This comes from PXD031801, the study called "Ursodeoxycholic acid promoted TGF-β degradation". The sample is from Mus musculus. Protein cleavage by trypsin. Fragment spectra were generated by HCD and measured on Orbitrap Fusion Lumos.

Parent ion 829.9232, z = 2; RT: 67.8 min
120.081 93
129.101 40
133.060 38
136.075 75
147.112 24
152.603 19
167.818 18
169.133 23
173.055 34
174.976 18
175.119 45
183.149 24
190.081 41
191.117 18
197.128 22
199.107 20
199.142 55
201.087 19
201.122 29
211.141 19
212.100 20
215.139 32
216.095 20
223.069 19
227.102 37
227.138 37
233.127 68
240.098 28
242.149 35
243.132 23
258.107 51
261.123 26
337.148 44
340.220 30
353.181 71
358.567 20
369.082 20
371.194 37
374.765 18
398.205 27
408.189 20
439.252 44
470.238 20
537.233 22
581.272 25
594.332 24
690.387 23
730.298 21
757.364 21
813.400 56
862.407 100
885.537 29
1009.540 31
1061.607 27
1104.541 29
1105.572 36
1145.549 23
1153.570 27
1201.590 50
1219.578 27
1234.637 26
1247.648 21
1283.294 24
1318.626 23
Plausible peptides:
1. EQLLQSNPVLEAFGN | 99%
Calculated monoisotopic mass: 1657.8312 Da
Error: +0.4 ppm
Cleavages seen: 9 of 14
Precursor neutral mass: 1657.832 Da
Cleavage: one end was not made by the enzyme
Stretches of unproven order: E1-Q2, L4-N7, P8-V9
Ion assignments:
ion	m/z
y1	133.060
y2	190.081
y3	337.148
y4	408.189
y5	537.233
b2	258.107
b3	371.194
b7	813.400
b9	1009.540
y2-NH3	173.055
b2-H2O	240.098
b3-H2O	353.181
b5-H2O	594.332
b10-NH3	1105.572
b11-NH3	1234.637
internal-SNPV	398.205
internal-PVLE	439.252
immonium F	120.081